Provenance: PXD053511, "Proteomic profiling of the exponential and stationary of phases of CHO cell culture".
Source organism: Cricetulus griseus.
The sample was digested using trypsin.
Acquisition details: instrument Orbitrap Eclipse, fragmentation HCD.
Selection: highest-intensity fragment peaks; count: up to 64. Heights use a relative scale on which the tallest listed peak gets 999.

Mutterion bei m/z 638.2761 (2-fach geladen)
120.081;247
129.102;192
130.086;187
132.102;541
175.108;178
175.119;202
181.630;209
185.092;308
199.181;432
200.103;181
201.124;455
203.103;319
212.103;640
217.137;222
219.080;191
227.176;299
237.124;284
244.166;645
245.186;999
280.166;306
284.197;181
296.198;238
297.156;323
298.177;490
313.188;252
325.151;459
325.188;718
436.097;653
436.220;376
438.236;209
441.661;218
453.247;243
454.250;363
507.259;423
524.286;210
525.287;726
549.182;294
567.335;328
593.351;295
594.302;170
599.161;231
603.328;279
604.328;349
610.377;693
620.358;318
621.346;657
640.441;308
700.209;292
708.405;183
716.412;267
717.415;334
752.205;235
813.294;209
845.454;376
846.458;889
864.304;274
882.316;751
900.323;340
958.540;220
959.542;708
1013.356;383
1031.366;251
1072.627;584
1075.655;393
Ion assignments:
245.186 → y2
882.316 → b7-H2O
132.102 → y1
1013.356 → b8-H2O
900.323 → b7
227.176 → y2-H2O
700.209 → b5
237.124 → a2
1031.366 → b8
813.294 → b6
Putative peptide: TYC(+57.02)C(+57.02)DLSMLI (confidence 0.99)
Modifications: carbamidomethylation on C3 and carbamidomethylation on C4; Formula: C53H86N12O18S3; Error: +2.5 ppm; Share of listed intensity explained: 18%; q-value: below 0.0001; Taxon: Cricetulus griseus; Measured neutral mass: 1274.538 Da; Order taken from the database: T1-D5
Probably mixed in: TTLLELWELR (2+), giving y1 175.119, b2 203.103, y4 603.328, y5 716.412, y6 845.454, y7 958.540